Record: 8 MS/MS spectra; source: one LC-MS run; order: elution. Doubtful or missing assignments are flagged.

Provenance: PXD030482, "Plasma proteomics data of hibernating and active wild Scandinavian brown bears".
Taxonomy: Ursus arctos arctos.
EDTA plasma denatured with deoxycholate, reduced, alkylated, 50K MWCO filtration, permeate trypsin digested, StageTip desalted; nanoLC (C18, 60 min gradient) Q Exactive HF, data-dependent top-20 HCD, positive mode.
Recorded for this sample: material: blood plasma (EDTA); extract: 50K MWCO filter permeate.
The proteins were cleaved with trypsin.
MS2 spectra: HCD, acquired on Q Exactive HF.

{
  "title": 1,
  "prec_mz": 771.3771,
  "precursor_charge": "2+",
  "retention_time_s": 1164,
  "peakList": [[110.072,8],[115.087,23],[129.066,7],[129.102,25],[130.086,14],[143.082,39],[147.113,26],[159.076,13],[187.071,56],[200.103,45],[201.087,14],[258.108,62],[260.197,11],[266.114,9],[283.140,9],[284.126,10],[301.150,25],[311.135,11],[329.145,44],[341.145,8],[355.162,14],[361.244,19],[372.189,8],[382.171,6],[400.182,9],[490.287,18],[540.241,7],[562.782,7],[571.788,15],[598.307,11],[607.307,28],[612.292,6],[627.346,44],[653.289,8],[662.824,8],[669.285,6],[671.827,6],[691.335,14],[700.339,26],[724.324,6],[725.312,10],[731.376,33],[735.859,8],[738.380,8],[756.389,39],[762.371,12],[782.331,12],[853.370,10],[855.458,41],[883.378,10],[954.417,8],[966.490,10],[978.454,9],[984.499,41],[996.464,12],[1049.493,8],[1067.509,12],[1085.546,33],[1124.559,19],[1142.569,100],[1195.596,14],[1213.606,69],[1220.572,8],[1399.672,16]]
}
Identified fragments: {"110.07": "imm. H", "115.09": "a(2)", "129.07": "internal AG", "129.10": "y(1)-H2O", "130.09": "y(1)-NH3", "143.08": "b(2)", "147.11": "y(1)", "159.08": "internal GT", "187.07": "internal GE", "200.10": "b(3)", "201.09": "internal EA", "258.11": "internal AGE", "260.20": "y(2)", "301.15": "a(4)", "311.14": "b(4)-H2O", "329.15": "b(4)", "361.24": "y(3)", "372.19": "a(5)", "382.17": "b(5)-H2O", "400.18": "b(5)", "490.29": "y(4)", "540.24": "b(7)-H2O", "562.78": "y(10)-H2O²⁺", "571.79": "y(10)²⁺", "598.31": "y(11)-H2O²⁺", "607.31": "y(11)²⁺", "627.35": "y(5)", "662.82": "y(12)-H2O²⁺", "669.29": "b(8)-H2O", "671.83": "y(12)²⁺", "691.34": "y(13)-H2O²⁺", "700.34": "y(13)²⁺", "735.86": "y(14)²⁺", "738.38": "y(6)-H2O", "756.39": "y(6)", "762.37": "p-H2O²⁺", "855.46": "y(7)", "966.49": "y(8)-H2O", "984.50": "y(8)", "1085.55": "y(9)", "1124.56": "y(10)-H2O", "1142.57": "y(10)", "1195.60": "y(11)-H2O", "1213.61": "y(11)", "1399.67": "y(13)"}
Best candidate: AAGEAGTEVEHETLK
Confidence in the match: almost certain, 99%
Alternatives: nothing close
Modified residues: none
Calculated monoisotopic mass: 1540.7369 Da
Order taken from the database: none

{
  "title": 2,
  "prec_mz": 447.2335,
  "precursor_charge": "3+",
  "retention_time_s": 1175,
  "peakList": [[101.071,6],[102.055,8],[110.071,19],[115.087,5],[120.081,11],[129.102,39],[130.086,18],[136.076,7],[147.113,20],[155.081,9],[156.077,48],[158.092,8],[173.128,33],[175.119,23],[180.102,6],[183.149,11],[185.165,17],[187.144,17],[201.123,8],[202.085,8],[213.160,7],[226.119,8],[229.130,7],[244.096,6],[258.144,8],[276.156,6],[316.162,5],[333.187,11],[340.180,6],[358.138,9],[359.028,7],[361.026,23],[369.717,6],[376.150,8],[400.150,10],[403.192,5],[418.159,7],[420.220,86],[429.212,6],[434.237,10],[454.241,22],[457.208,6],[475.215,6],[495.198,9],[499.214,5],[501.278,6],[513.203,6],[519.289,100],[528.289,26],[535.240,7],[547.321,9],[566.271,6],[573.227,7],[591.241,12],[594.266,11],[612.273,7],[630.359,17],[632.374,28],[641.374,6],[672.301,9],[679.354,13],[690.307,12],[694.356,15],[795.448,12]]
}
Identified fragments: none made
Best candidate: unidentified

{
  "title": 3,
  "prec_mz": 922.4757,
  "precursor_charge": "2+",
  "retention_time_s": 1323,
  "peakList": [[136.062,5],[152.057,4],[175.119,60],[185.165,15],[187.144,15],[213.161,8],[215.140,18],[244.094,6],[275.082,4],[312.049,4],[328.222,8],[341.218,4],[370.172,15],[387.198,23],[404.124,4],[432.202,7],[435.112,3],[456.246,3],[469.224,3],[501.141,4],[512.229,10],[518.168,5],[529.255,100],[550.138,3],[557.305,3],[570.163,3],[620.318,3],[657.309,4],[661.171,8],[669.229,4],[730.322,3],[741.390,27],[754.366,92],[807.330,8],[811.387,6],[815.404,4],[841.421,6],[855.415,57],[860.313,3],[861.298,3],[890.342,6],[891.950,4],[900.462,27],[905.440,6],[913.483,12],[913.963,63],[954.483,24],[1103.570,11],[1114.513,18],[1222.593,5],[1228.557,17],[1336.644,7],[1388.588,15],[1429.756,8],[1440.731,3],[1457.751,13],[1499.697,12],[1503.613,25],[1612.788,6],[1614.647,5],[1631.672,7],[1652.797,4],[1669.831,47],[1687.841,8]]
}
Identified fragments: {"175.12": "y(1)", "187.14": "a(2)", "215.14": "b(2)", "328.22": "b(3)", "370.17": "y(3)-NH3", "387.20": "y(3)", "557.31": "y(5)", "620.32": "y(11)²⁺", "741.39": "y(7)", "815.40": "y(14)²⁺", "913.96": "p-NH3²⁺", "1103.57": "b(9)", "1222.59": "y(11)-NH3", "1336.64": "y(12)-NH3", "1429.76": "a(13)", "1440.73": "b(13)-NH3", "1457.75": "b(13)", "1499.70": "y(13)-NH3", "1612.79": "y(14)-NH3", "1652.80": "b(15)-NH3", "1669.83": "b(15)"}
Best candidate: TIIYNNNNRPSGIPDR
Confidence in the match: highly likely, 90%
Alternatives: nothing close
Modified residues: none
Calculated monoisotopic mass: 1842.9337 Da
Order taken from the database: T1-I2, Y4-N5, N6-R9, P10-S11, G12-I13, P14-D15
Probable second peptide in the scan: VIQDC[+57.0215]NC[+57.0215]VTPQPPC[+57.0215]R (2+, m/z 922.42): b(2) 213.16, b(3) 341.22, y(3) 432.20, b(4) 456.25, y(4) 529.26, b(6) 730.32, y(6) 754.37, y(7) 855.42, y(8) 954.48, y(9) 1114.51, y(10) 1228.56, y(11) 1388.59, y(12) 1503.61, y(13) 1631.67

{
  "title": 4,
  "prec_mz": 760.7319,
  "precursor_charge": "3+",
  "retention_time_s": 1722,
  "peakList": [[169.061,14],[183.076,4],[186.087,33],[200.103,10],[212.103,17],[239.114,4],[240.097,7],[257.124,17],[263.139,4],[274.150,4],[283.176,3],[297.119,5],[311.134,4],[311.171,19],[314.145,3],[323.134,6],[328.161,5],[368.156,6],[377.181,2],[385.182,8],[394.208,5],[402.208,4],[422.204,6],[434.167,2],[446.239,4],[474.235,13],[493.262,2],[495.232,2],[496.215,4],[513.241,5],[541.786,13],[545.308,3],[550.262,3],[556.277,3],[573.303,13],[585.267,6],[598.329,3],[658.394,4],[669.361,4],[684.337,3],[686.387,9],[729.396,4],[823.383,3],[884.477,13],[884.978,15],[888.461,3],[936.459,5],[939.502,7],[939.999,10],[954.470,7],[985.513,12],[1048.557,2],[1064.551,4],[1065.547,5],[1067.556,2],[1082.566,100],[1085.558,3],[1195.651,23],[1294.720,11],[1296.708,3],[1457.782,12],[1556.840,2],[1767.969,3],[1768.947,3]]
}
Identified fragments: {"169.06": "b(2)-NH3", "186.09": "b(2)", "200.10": "internal QA", "212.10": "internal PN", "239.11": "b(3)-H2O", "240.10": "b(3)-NH3", "257.12": "b(3)", "263.14": "internal VY", "311.17": "internal PNV", "328.16": "internal QAQ", "368.16": "b(4)-NH3", "377.18": "internal NVY", "385.18": "b(4)", "474.24": "internal PNVY", "493.26": "y(8)²⁺", "495.23": "b(5)-H2O", "496.22": "b(5)-NH3", "513.24": "b(5)", "541.79": "y(9)²⁺", "573.30": "internal PNVYV", "598.33": "y(10)²⁺", "686.39": "internal PNVYVL", "729.40": "y(12)²⁺", "884.48": "y(15)²⁺", "884.98": "y(15)²⁺ 13C", "888.46": "y(7)", "939.50": "y(16)-H2O²⁺", "940.00": "y(16)-NH3²⁺", "985.51": "y(8)", "1064.55": "y(9)-H2O", "1065.55": "y(9)-NH3", "1082.57": "y(9)", "1195.65": "y(10)", "1294.72": "y(11)", "1457.78": "y(12)", "1556.84": "y(13)"}
Best candidate: GQAQQPNVYVLPPPRDEMIK
Confidence in the match: almost certain, 99%
Alternatives: nothing close
Modified residues: none
Calculated monoisotopic mass: 2279.1732 Da
Order taken from the database: G1-Q2, P6-N7, P14-K20

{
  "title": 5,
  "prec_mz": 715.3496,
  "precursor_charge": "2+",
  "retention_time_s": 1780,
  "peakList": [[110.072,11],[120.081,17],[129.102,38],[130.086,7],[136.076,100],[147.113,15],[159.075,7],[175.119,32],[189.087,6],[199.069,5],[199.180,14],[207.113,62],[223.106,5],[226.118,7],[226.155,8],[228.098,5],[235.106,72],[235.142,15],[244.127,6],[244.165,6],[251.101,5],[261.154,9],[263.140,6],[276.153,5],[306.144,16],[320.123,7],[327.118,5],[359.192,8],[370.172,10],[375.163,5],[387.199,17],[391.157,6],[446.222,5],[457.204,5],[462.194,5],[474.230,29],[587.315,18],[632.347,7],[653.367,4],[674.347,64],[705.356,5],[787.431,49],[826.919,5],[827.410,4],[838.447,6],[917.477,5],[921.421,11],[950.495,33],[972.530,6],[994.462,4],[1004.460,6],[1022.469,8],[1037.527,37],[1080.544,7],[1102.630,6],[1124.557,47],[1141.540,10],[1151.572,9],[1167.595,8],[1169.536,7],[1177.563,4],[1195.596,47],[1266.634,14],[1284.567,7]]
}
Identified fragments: {"120.08": "imm. F", "129.10": "y(1)-H2O", "130.09": "y(1)-NH3", "147.11": "y(1)", "244.13": "y(2)-NH3", "261.15": "y(2)", "921.42": "b(7)", "1004.46": "b(8)-H2O", "1022.47": "b(8)", "1141.54": "a(9)", "1169.54": "b(9)"}
Best candidate: TRNWFSETFNK
Confidence in the match: highly likely, 90%
Alternatives: nothing close
Modified residues: none
Calculated monoisotopic mass: 1428.6786 Da
Order taken from the database: T1-E7

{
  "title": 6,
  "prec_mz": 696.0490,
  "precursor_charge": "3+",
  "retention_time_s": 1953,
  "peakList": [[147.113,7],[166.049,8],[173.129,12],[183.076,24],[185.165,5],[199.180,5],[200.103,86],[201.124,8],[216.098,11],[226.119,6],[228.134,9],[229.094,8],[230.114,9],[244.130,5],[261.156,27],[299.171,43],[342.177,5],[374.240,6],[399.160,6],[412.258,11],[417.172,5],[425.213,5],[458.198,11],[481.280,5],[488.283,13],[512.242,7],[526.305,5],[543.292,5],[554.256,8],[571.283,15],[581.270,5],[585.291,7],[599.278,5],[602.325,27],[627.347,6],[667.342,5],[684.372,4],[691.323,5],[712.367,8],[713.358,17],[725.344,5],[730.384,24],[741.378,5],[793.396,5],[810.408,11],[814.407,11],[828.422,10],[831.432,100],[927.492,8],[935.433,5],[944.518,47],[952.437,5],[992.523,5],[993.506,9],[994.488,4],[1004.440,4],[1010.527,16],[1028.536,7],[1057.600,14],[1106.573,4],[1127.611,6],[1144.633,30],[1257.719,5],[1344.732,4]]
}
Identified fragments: none made
Best candidate: unknown

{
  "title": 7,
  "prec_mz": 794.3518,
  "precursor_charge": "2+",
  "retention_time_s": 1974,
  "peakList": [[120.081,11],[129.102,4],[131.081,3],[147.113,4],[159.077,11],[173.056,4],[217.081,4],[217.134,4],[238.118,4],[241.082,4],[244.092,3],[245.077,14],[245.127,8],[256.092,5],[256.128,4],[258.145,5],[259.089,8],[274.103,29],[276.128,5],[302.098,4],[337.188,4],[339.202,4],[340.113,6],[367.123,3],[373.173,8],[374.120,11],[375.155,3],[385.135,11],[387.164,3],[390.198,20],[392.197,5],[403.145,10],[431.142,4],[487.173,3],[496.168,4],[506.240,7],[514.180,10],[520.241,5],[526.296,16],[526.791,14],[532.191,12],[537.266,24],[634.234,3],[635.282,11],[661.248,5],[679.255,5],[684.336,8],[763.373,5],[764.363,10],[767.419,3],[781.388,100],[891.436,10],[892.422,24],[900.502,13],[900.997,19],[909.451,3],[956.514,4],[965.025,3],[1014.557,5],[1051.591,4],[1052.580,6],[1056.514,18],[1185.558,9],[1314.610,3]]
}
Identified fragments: {"120.08": "imm. F", "129.10": "y(1)-H2O", "131.08": "a(2)", "147.11": "y(1)", "159.08": "b(2)", "173.06": "internal GD", "217.08": "internal DE-CO", "217.13": "internal PF-CO", "244.09": "internal NE", "245.08": "internal DE", "245.13": "internal PF", "256.09": "b(3)-H2O", "258.15": "y(2)-H2O", "274.10": "b(3)", "302.10": "internal GDE", "373.17": "y(3)-NH3", "374.12": "internal DEE", "385.14": "b(4)-H2O", "390.20": "y(3)", "392.20": "internal PFF", "403.15": "b(4)", "431.14": "internal GDEE", "506.24": "internal PFFN", "514.18": "b(5)-H2O", "520.24": "y(4)-NH3", "532.19": "b(5)", "537.27": "y(4)", "635.28": "internal PFFNE", "661.25": "b(6)-H2O", "679.26": "b(6)", "684.34": "y(5)", "763.37": "y(6)-H2O", "764.36": "y(6)-NH3", "781.39": "y(6)", "891.44": "y(7)-H2O", "892.42": "y(7)-NH3", "909.45": "y(7)", "1056.51": "y(8)", "1185.56": "y(9)", "1314.61": "y(10)"}
Best candidate: TGDEEFQPFFNEK
Confidence in the match: almost certain, 99%
Alternatives: nothing close
Modified residues: none
Calculated monoisotopic mass: 1586.6889 Da
Order taken from the database: T1-G2, N11-E12

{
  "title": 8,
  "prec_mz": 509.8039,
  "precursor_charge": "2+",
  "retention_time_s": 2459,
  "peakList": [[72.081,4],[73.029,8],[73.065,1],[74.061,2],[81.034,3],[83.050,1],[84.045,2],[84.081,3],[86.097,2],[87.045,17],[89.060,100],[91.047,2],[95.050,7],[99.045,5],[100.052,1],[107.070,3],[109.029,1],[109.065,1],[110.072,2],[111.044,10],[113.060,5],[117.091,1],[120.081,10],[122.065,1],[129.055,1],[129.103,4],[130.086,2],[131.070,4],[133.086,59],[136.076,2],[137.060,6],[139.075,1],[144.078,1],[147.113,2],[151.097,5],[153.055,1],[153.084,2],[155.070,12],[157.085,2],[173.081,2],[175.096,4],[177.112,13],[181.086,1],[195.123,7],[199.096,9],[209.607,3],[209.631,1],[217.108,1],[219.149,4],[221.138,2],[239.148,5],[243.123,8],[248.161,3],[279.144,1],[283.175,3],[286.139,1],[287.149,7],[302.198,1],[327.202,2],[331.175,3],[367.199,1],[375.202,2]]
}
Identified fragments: none made
Best candidate: not identified